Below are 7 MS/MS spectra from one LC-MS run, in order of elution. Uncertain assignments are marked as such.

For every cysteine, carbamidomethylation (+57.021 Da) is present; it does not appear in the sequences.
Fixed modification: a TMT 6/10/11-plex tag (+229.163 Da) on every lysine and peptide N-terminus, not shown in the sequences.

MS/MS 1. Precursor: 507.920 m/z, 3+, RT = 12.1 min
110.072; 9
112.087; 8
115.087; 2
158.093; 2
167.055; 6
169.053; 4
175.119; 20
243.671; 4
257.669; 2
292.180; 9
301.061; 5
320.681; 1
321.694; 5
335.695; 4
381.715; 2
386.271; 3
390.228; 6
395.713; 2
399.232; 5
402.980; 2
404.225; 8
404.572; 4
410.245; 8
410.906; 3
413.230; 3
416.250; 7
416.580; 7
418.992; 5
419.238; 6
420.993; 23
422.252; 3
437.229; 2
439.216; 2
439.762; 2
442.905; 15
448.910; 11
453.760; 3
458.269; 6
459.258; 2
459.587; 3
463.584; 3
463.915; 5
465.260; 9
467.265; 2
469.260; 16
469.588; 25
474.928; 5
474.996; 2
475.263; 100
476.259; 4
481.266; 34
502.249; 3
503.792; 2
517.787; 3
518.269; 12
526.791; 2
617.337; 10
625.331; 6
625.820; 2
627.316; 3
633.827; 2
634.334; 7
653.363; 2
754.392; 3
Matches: {"RQS[+79.9663]SHVQSQR": 0.85, "RQSS[+79.9663]HVQSQR": 0.10}
Too few site-determining ions to place the modification firmly.
Modified residues: phosphorylation on S3 | Organism: Mus musculus
What each peak is (first sequence): 475.263 (p-H3PO4³⁺), 175.119 (y1), 518.269 (y4), 617.337 (y5), 110.072 (H immonium), 292.180 (b3-H3PO4²⁺), 112.087 (R-NH3 immonium), 404.225 (b5-H3PO4²⁺), 625.331 (b9-H3PO4²⁺), 335.695 (b4-H3PO4²⁺), 754.392 (y6), 502.249 (p-NH3³⁺), 453.760 (b6-H3PO4²⁺), 386.271 (b1), 517.787 (b7-H3PO4²⁺), 158.093 (y1-NH3), 257.669 (b2²⁺)

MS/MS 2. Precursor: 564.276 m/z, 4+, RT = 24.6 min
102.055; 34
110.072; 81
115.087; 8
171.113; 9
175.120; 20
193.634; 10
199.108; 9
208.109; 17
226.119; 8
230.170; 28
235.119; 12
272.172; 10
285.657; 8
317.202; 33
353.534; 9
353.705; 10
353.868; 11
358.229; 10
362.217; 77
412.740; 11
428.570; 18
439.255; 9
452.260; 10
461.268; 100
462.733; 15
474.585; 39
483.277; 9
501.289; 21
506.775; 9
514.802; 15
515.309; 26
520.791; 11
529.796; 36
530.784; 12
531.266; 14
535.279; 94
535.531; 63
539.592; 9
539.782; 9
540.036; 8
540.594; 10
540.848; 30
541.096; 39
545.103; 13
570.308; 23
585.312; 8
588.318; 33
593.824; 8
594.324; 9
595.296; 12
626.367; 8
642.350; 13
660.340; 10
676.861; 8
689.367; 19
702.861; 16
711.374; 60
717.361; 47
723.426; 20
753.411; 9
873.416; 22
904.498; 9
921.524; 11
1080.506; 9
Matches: {"SPSSESS[+79.9663]PQHPTPPTRPR": 0.95}
Modified residues: phosphorylation on S7 | Organism: Mus musculus
What each peak is: 461.268 (y8²⁺), 110.072 (H immonium), 362.217 (y6²⁺), 717.361 (b5), 529.796 (y9²⁺), 102.055 (E immonium), 317.202 (b1), 588.318 (b4), 230.170 (tag ion), 570.308 (b4-H2O), 873.416 (b7-H3PO4), 501.289 (b3), 723.426 (y6), 175.120 (y1), 689.367 (a5), 428.570 (y11³⁺), 642.350 (y11²⁺), 235.119 (internal HP), 921.524 (y8), 412.740 (y7²⁺), 353.868 (y9³⁺ iso1), 520.791 (y9-H2O²⁺), 272.172 (y2), 452.260 (y8-H2O²⁺), 353.705 (y6-NH3²⁺), 483.277 (b3-H2O), 904.498 (y8-NH3), 594.324 (y10²⁺ iso1), 199.108 (internal PT), 539.782 (p-H3PO4⁴⁺), 353.534 (y9³⁺), 171.113 (internal PT-CO), 626.367 (y5), 585.312 (y10-NH3²⁺), 593.824 (y10²⁺), 540.036 (p-H3PO4⁴⁺ iso1), 676.861 (y12-H3PO4²⁺), 226.119 (internal PQ)

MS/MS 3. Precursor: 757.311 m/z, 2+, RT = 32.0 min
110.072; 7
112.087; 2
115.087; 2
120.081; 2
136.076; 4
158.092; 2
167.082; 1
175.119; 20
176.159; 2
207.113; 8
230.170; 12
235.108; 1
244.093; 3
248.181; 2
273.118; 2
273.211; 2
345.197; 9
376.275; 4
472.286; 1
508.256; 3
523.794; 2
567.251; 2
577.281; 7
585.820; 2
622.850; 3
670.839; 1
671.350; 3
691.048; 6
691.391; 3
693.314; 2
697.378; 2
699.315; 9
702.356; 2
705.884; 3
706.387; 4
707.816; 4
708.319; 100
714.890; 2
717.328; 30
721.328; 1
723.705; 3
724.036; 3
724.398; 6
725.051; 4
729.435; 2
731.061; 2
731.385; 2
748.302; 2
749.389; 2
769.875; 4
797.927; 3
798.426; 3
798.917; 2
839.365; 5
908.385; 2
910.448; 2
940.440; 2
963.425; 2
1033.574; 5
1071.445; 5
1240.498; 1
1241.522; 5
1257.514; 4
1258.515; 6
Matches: {"DYS[+79.9663]GSQGGYDR": 0.99}
Modified residues: phosphorylation on S3 | Organism: Mus musculus
What each peak is: 708.319 (p-H3PO4²⁺), 175.119 (y1), 230.170 (tag ion), 345.197 (b1), 577.281 (b3-H3PO4), 1071.445 (y10-H3PO4), 1241.522 (b10-H3PO4), 839.365 (y8), 136.076 (Y immonium), 508.256 (b2), 112.087 (R-NH3 immonium), 567.251 (y5), 158.092 (y1-NH3), 748.302 (p-H2O²⁺), 273.118 (y2-NH3), 908.385 (y9-H3PO4)

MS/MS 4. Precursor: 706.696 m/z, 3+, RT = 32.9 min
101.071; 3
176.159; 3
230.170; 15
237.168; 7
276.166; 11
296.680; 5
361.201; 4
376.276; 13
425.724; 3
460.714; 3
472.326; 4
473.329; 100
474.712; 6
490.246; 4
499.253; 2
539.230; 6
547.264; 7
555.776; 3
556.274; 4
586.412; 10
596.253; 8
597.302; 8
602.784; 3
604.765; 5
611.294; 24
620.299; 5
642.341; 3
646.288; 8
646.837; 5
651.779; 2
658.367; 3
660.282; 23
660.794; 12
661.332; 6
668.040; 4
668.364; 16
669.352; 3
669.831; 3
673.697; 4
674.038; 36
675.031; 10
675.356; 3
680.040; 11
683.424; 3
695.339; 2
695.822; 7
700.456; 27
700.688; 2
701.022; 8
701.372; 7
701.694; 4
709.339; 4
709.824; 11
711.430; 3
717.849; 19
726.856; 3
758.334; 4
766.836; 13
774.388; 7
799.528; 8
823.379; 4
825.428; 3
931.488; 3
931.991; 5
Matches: {"HRS[+79.9663]EEENQVNLPK": 0.99}
Modified residues: phosphorylation on S3 | Organism: Mus musculus
What each peak is: 473.329 (y2), 674.038 (p-H3PO4³⁺), 700.456 (y4), 611.294 (b8-H3PO4²⁺), 660.282 (b8²⁺), 717.849 (b10-H3PO4²⁺), 230.170 (tag ion), 766.836 (b10²⁺), 376.276 (y1), 709.824 (b9²⁺), 586.412 (y3), 596.253 (b7²⁺), 701.022 (p-NH3³⁺), 799.528 (y5), 547.264 (b7-H3PO4²⁺), 237.168 (y2²⁺), 774.388 (b11-H3PO4²⁺), 539.230 (b6²⁺), 474.712 (b5²⁺), 296.680 (b3-H3PO4²⁺), 823.379 (b11²⁺), 361.201 (b4-H3PO4²⁺), 490.246 (b6-H3PO4²⁺), 683.424 (y4-NH3), 101.071 (Q immonium), 425.724 (b5-H3PO4²⁺), 700.688 (p-H2O³⁺)

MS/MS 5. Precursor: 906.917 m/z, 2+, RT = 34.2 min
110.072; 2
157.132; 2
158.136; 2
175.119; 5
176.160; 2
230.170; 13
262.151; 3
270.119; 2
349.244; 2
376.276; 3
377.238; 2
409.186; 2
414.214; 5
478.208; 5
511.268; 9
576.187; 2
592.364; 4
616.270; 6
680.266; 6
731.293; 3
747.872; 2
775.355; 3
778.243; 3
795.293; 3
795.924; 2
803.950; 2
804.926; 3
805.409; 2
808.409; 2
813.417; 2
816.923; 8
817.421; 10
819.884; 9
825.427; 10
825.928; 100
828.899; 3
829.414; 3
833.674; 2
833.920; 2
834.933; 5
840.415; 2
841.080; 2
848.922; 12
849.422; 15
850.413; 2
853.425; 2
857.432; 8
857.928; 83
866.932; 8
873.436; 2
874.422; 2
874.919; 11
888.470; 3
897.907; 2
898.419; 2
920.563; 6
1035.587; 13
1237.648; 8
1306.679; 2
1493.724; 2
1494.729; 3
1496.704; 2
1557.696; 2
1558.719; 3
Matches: {"FAKDDSDS[+79.9663]M[+15.9949]SR": 0.99}
Modified residues: phosphorylation on S8 and oxidation on M9 | Organism: Mus musculus
What each peak is: 857.928 (p-H3PO4²⁺), 1035.587 (b5), 230.170 (tag ion), 874.919 (p-CH4SO²⁺), 1237.648 (b7), 920.563 (b4), 680.266 (y6-H3PO4), 175.119 (y1), 478.208 (y4-H3PO4), 262.151 (y2), 795.293 (y7-H3PO4), 778.243 (y6), 897.907 (p-H2O²⁺), 576.187 (y4), 1306.679 (b8-H3PO4), 377.238 (b1), 349.244 (a1), 409.186 (y3)

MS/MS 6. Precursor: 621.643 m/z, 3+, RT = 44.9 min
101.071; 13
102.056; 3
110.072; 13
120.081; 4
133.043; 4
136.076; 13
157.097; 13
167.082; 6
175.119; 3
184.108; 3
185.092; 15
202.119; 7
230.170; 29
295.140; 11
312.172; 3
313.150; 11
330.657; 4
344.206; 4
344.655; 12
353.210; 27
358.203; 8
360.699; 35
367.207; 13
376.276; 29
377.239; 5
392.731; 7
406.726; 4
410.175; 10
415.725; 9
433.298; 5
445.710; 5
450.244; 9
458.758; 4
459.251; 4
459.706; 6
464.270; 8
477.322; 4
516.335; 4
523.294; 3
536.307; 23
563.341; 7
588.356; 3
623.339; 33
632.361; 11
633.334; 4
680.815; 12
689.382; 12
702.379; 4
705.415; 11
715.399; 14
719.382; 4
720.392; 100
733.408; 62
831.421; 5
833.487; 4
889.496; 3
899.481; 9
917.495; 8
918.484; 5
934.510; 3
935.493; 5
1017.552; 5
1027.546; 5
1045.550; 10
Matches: {"FSVS[+79.9663]TPSQPSCK": 0.65, "FSVST[+79.9663]PSQPSCK": 0.35}
Too few site-determining ions to place the modification firmly.
Organism: Mus musculus
What each peak is (first sequence): 720.392 (y4), 733.408 (b5-H3PO4), 360.699 (y4²⁺), 623.339 (y3), 376.276 (y1), 230.170 (tag ion), 536.307 (y2), 185.092 (internal PS), 157.097 (internal PS-CO), 101.071 (Q immonium), 313.150 (internal PSQ), 295.140 (internal PSQ-H2O), 632.361 (b4-H3PO4), 1045.550 (b8-H3PO4), 415.725 (y5-H2O²⁺), 464.270 (b2), 917.495 (b7-H3PO4), 563.341 (b3), 167.082 (internal PS-H2O), 831.421 (y5-NH3), 377.239 (b1), 133.043 (C(cam) immonium), 702.379 (y4-H2O), 120.081 (F immonium), 312.172 (y3²⁺)

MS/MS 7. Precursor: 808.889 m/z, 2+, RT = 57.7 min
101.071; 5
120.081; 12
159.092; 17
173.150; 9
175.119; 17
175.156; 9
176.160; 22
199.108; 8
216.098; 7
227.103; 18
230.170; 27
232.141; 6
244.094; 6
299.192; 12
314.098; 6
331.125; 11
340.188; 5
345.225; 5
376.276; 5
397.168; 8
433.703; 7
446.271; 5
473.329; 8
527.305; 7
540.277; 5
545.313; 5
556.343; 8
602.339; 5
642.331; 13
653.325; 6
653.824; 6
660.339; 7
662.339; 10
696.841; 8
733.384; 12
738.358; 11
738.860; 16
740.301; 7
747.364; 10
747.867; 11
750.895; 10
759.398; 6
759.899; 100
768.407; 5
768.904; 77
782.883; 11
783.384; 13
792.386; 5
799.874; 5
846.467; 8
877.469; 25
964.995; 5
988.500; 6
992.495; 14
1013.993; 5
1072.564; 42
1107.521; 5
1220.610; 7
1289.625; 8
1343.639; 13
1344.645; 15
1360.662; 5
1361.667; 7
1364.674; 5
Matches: {"S[+79.9663]LDDFQAWLGR": 0.99}
Modified residues: phosphorylation on S1 | Organism: Mus musculus
What each peak is: 759.899 (p-H3PO4²⁺), 230.170 (tag ion), 877.469 (y7), 175.119 (y1), 159.092 (W immonium), 992.495 (y8), 642.331 (b4-H3PO4), 120.081 (F immonium), 397.168 (b1), 527.305 (b3-H3PO4), 740.301 (b4), 1220.610 (y10), 988.500 (b7-H3PO4), 232.141 (y2), 1107.521 (y9), 101.071 (Q immonium), 602.339 (y5), 345.225 (y3)

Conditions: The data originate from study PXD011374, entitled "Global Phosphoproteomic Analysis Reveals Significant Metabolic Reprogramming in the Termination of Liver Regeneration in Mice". Organism(s): Mus musculus. The study maps protein phosphorylation in mouse liver at day 5 after partial hepatectomy, the termination phase of liver regeneration. It compares this with control liver. Samples were TMT-labelled and pooled, fractionated by high-pH reverse-phase chromatography, and phosphopeptides were enriched before LC-MS/MS. Sample details: material: liver; extract: phosphopeptides (IMAC enrichment). The peptides result from digestion with trypsin. Measured on Q Exactive Plus (HCD).